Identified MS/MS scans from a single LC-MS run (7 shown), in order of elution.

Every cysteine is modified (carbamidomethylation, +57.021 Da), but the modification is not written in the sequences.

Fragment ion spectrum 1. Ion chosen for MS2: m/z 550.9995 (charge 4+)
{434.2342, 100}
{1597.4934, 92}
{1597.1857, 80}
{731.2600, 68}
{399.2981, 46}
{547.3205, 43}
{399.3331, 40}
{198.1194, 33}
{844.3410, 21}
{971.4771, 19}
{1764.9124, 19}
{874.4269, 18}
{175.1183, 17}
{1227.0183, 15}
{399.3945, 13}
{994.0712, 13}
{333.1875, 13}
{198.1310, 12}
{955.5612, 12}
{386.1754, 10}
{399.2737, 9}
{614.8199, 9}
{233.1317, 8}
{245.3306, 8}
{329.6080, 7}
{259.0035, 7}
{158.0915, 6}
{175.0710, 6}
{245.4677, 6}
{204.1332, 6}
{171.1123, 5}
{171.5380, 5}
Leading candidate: NRDDDDIHQSESNQLTTGR
Reliability: 90%
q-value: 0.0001
Fragment matches:
  158.0915 y1-NH3+
  175.1183 y1+
  333.1875 y3+
  386.1754 b3+
  434.2342 y4+
  547.3205 y5+
  731.2600 b6+
  844.3410 b7+

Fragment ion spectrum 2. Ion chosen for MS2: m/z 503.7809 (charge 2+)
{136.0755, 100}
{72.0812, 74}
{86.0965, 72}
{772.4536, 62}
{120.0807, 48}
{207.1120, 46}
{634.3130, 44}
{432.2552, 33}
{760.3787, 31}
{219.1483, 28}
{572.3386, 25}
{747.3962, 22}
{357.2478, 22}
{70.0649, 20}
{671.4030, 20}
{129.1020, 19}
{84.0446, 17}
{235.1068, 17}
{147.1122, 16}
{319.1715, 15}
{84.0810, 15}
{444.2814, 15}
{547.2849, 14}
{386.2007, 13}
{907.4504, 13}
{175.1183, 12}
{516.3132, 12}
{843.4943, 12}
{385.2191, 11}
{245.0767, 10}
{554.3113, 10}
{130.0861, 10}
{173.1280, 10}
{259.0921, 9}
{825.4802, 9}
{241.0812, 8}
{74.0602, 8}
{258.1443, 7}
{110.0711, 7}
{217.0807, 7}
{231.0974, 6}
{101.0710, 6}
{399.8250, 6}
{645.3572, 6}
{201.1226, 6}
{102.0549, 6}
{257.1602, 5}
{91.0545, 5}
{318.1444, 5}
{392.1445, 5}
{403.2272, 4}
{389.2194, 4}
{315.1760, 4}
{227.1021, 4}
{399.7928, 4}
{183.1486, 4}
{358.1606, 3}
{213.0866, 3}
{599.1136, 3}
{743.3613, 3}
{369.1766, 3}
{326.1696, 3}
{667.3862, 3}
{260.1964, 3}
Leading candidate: YATVQSPIK
Reliability: 99%
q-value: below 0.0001
From protein: Hepatopoietin-A (A0A3Q0KP79)
Species: Schistosoma mansoni
Fragment matches:
  70.0649 imm(P)
  72.0812 imm(V)
  74.0602 imm(T)
  84.0446 imm(Q-NH3)
  84.0810 imm(K-NH3)
  86.0965 imm(L/I)
  101.0710 imm(Q)
  129.1020 y1-H2O+
  130.0861 y1-NH3+
  136.0755 imm(Y)
  147.1122 y1+
  173.1280 int(TV-CO)
  201.1226 int(TV)
  207.1120 a2+
  235.1068 b2+
  260.1964 y2+
  318.1444 b3-H2O+
  357.2478 y3+
  444.2814 y4+
  572.3386 y5+
  671.4030 y6+
  772.4536 y7+
  825.4802 y8-H2O+
  843.4943 y8+
Probable co-eluting peptide: EELSDLGSR [z=2] - y1+ 175.1183, b2+ 259.0921, y3+ 319.1715, y4+ 432.2552, y5+ 547.2849, y6+ 634.3130, y7+ 747.3962

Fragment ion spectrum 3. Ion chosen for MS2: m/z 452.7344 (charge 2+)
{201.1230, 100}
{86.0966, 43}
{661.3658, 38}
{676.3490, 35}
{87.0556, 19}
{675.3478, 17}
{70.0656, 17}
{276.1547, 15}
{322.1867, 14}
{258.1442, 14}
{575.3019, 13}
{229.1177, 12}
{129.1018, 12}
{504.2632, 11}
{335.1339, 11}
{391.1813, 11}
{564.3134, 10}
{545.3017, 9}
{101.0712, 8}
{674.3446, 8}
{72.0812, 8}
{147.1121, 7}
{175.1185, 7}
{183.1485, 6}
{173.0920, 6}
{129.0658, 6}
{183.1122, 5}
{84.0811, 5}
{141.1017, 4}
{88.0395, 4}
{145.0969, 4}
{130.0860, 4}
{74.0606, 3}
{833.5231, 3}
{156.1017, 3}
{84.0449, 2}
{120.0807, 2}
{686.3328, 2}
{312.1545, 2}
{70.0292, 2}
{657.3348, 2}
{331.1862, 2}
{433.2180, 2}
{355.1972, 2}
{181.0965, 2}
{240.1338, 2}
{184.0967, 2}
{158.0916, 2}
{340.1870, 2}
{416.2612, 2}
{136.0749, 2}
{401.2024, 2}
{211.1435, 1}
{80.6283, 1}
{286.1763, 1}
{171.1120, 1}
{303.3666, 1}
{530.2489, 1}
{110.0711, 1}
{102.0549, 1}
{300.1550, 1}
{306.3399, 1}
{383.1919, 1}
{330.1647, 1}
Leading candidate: DLTALDEK
Reliability: 99%
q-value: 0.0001
From protein: Spectrin alpha chain (A0A5K4F8H0)
Species: Schistosoma mansoni
Fragment matches:
  74.0606 imm(T)
  84.0449 imm(E-H2O)
  84.0811 imm(K-NH3)
  86.0966 imm(L/I)
  88.0395 a1+
  102.0549 imm(E)
  129.1018 y1-H2O+
  130.0860 y1-NH3+
  145.0969 int(TA-CO)
  147.1121 y1+
  173.0920 int(TA)
  201.1230 a2+
  229.1177 b2+
  258.1442 y2-H2O+
  276.1547 y2+
  286.1763 int(LTA)
  300.1550 int(ALD)
  312.1545 b3-H2O+
  330.1647 b3+
  383.1919 b4-H2O+
  391.1813 y3+
  401.2024 b4+
  504.2632 y4+
  575.3019 y5+
  676.3490 y6+

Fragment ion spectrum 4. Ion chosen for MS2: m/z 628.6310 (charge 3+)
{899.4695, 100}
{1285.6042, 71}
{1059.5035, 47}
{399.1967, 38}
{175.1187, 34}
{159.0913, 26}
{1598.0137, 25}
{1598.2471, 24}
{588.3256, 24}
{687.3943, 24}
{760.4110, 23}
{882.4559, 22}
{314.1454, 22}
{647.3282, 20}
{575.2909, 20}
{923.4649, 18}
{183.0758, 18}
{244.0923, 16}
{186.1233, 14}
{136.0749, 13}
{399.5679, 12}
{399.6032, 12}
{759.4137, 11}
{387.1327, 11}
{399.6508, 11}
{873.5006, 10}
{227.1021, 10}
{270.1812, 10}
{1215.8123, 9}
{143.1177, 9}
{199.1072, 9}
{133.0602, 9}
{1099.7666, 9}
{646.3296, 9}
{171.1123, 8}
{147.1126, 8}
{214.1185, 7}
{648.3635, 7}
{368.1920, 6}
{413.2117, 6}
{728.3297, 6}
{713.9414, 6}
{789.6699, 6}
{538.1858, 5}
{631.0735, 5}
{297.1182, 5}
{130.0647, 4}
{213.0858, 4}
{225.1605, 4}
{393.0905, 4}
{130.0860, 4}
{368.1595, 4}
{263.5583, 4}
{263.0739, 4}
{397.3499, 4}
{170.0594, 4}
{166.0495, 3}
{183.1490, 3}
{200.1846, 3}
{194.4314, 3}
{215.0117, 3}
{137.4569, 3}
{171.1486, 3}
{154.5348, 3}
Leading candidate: AQNVWPECPDVYLHR
Reliability: 99%
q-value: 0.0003
From protein: Putative heat shock protein 70 (Hsp70)-interacting protein (G4VMR7)
Species: Schistosoma mansoni
Fragment matches:
  136.0749 imm(Y)
  159.0913 imm(W)
  175.1187 y1+
  183.0758 b2-NH3+
  186.1233 int(NV-CO)
  199.1072 int(PE-CO)
  213.0858 int(PD)
  214.1185 int(NV)
  227.1021 int(PE)
  297.1182 b3-NH3+
  314.1454 b3+
  387.1327 int(PEC)
  413.2117 b4+
  588.3256 y4+
  687.3943 y5+
  882.4559 y7-NH3+
  899.4695 y7+
  1059.5035 y8+
  1285.6042 y10+

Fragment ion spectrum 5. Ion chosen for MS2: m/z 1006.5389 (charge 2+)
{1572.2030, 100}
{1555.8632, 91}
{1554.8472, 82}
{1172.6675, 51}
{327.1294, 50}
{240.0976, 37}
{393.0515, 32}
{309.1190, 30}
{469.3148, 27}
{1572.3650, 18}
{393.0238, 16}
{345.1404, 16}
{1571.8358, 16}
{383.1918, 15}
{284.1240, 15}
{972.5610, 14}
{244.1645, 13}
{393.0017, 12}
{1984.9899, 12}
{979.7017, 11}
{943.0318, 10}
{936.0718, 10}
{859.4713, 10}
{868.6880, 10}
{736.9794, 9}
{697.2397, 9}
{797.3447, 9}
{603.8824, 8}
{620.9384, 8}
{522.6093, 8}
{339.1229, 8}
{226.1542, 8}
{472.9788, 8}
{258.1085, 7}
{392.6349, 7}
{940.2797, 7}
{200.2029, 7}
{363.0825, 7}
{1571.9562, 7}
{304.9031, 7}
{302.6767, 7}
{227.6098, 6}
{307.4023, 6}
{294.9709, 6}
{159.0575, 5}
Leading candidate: EQSLPEGVSIIASTMPKPK
Reliability: 90%
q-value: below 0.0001
From protein: Antigen Sm21.7 (SM21.7, P32070)
Species: Schistosoma mansoni
Fragment matches:
  226.1542 y2-H2O+
  240.0976 b2-H2O+
  244.1645 y2+
  258.1085 b2+
  284.1240 int(PEG)
  327.1294 b3-H2O+
  345.1404 b3+
  383.1918 int(PEGV)
  469.3148 y4+
  859.4713 y8+
  972.5610 y9+
  1172.6675 y11+
  1554.8472 y15+
  1555.8632 y15+ iso1

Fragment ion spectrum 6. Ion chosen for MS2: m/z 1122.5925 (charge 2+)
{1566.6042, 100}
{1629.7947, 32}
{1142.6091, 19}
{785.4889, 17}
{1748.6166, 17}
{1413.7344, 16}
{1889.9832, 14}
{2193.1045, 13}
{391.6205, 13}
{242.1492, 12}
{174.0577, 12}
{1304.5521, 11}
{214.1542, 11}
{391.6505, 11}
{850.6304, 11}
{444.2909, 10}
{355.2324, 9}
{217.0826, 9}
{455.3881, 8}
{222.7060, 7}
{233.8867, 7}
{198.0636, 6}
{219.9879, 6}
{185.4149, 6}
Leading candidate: QIIFLTDGDVGNADEVIGLVR
Reliability: 90%
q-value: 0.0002
From protein: Putative vacuolar protein sorting 26, vps26 (A0A3Q0KV65)
Species: Schistosoma mansoni
Fragment matches:
  214.1542 a2+
  242.1492 b2+
  355.2324 b3+
  444.2909 y4+
  785.4889 y7+
  1142.6091 y11+
  1413.7344 y14+
  1629.7947 y16+
  1889.9832 y18+

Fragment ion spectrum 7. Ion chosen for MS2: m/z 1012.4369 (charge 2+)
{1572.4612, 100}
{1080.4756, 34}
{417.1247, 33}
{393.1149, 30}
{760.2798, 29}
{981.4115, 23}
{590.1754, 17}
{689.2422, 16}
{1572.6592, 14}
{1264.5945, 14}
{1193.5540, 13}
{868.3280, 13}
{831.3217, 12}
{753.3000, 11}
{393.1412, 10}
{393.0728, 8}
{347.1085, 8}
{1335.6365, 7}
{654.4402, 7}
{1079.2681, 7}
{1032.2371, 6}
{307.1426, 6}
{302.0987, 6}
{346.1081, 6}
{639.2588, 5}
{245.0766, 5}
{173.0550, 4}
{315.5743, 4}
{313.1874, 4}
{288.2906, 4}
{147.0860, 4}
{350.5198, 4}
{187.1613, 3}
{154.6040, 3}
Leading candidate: [Acetyl]-MGDEDVAALVIDNGSGMCK
Reliability: 99%
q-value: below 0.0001
From protein: Putative actin (G4VLW1)
Species: Schistosoma mansoni
Fragment matches:
  173.0550 int(GD)
  245.0766 int(DE)
  302.0987 int(GDE)
  307.1426 y2+
  346.1081 b3+
  417.1247 int(GDED)
  590.1754 b5+
  639.2588 y6+
  689.2422 b6+
  753.3000 y7+
  760.2798 b7+
  831.3217 b8+
  868.3280 y8+
  981.4115 y9+
  1080.4756 y10+
  1193.5540 y11+
  1264.5945 y12+
  1335.6365 y13+

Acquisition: Species: Schistosoma mansoni. Conditions of this sample: material: esophageal fragment of adult worm; time: adult, 45 days after mouse infection. The protease here was trypsin. Run on Q Exactive HF.